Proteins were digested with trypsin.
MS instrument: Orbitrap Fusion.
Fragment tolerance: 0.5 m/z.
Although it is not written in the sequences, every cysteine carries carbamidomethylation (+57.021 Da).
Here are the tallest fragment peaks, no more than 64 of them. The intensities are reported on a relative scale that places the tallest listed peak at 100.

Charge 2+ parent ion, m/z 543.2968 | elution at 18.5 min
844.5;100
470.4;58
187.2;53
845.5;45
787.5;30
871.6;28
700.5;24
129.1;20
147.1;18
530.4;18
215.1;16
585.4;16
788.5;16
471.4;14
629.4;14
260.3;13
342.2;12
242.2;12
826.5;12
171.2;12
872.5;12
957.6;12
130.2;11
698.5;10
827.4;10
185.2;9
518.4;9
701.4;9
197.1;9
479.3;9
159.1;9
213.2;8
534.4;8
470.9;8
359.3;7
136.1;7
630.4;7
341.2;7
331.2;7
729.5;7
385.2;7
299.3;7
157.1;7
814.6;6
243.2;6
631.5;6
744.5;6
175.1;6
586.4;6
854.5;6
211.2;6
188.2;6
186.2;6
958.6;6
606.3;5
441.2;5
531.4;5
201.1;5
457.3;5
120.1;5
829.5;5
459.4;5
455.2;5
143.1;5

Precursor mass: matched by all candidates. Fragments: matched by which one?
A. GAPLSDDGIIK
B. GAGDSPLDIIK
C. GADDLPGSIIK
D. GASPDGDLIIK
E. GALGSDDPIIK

E

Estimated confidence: very strong, 99%
Fragment matches:
mz,ion
147.1,y1
260.3,y2
470.4,y4
585.4,y5
700.5,y6
787.5,y7
844.5,y8
957.6,y9
479.3,y9^2
129.1,b2
242.2,b3
299.3,b4
826.5,b9
534.4,precursor-H2O^2
586.4,y5 iso1
701.4,y6 iso1
788.5,y7 iso1
845.5,y8 iso1
958.6,y9 iso1